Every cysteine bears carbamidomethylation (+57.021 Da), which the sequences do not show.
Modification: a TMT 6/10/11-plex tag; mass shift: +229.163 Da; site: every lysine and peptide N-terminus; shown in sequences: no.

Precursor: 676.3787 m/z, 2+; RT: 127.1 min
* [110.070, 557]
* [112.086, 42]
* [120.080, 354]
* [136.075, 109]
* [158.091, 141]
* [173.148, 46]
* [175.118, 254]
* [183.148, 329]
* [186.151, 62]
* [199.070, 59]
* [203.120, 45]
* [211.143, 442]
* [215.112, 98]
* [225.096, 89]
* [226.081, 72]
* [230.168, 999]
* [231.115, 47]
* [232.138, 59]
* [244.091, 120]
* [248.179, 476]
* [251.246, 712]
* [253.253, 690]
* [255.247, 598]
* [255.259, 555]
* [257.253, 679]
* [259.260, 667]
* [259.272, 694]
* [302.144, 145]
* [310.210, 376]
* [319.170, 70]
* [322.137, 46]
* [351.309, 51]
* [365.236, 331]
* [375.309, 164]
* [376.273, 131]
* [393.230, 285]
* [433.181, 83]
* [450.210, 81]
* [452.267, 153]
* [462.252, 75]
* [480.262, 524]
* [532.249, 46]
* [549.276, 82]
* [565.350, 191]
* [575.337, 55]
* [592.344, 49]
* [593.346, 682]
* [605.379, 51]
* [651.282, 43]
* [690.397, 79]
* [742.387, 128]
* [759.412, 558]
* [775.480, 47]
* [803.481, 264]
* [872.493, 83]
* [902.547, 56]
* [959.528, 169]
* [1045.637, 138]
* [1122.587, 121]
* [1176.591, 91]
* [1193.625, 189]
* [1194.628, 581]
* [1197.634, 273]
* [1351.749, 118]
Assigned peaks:
m/z 112.086: immonium R-NH3
m/z 136.075: immonium Y
m/z 158.091: y1-NH3
m/z 175.118: y1
m/z 215.112: y2-NH3
m/z 230.168: intact tag
m/z 232.138: y2
m/z 302.144: y3-NH3
m/z 310.210: int PIV
m/z 319.170: y3
m/z 365.236: a1
m/z 393.230: b1
m/z 433.181: y4-NH3
m/z 450.210: y4
m/z 452.267: a2
m/z 462.252: b2-H2O
m/z 480.262: b2
m/z 532.249: y5-NH3
m/z 549.276: y5
m/z 565.350: a3
m/z 575.337: b3-H2O
m/z 593.346: b3
m/z 690.397: b4
m/z 742.387: y7-NH3
m/z 759.412: y7
m/z 803.481: b5
m/z 872.493: y8
m/z 902.547: b6
m/z 959.528: y9
m/z 1351.749: p
Proposed peptides:
1. YSIPIVMSGR (99%)
Molecular formula: C58[13C]4H103N14[15N]O16S
Error: -7.7 ppm
Backbone bonds with an ion: 9 of 9
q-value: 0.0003
Order taken from the database: none

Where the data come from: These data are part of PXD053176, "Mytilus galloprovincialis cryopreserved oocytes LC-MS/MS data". Sample origin: Mytilus galloprovincialis. The sample: material: oocytes; multiplexed conditions: seawater control, DMSO 1.5 M, ethylene glycol 1.5 M, each cryoprotectant with flash freezing or monitored slow freezing; fraction: 7. Proteins were proteolysed with trypsin. The instrument in this experiment was LTQ Orbitrap Elite.